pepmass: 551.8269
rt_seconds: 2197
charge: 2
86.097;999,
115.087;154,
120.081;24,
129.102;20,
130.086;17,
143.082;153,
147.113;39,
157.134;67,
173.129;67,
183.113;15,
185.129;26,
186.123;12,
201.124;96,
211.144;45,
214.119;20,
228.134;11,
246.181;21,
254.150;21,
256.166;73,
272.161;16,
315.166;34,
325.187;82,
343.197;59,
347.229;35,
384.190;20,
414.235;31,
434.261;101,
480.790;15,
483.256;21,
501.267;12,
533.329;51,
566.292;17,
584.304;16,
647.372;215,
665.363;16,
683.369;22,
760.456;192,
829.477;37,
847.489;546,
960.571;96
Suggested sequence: AAISINVSTVK (99%)
Calculated mass: 1101.6394 Da; Precursor mass error: -0.1 ppm; Explained intensity: 94%; Backbone bonds with an ion: 9 of 10; Source protein: Co-chaperonin GroES (groES, Q05971); Residues: 2-12; Stretches of unproven order: none
Peak assignments:
86.097 → immonium L/I
115.087 → a2
129.102 → y1-H2O
130.086 → y1-NH3
143.082 → b2
147.113 → y1
157.134 → internal-AI-CO
173.129 → internal-IS-CO
183.113 → internal-IS-H2O
185.129 → internal-AI
186.123 → internal-NV-CO
201.124 → internal-IS
214.119 → internal-NV
228.134 → internal-IN
246.181 → y2
254.150 → internal-AIS-H2O
256.166 → b3
272.161 → internal-AIS
315.166 → internal-SIN
325.187 → b4-H2O
343.197 → b4
347.229 → y3
414.235 → internal-SINV
434.261 → y4
480.790 → y9(2+)
533.329 → y5
647.372 → y6
760.456 → y7
829.477 → y8-H2O
847.489 → y8
960.571 → y9

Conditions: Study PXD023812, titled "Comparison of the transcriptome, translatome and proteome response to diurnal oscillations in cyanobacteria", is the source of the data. Taxon: Synechocystis sp. PCC 6803 substr. GT-I. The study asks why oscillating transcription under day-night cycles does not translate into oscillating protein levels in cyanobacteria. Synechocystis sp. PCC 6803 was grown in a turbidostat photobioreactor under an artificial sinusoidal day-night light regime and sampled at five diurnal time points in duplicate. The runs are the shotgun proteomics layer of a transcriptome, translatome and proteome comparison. Digestion protease: trypsin. The spectra come from Q Exactive HF, and fragmentation was by HCD.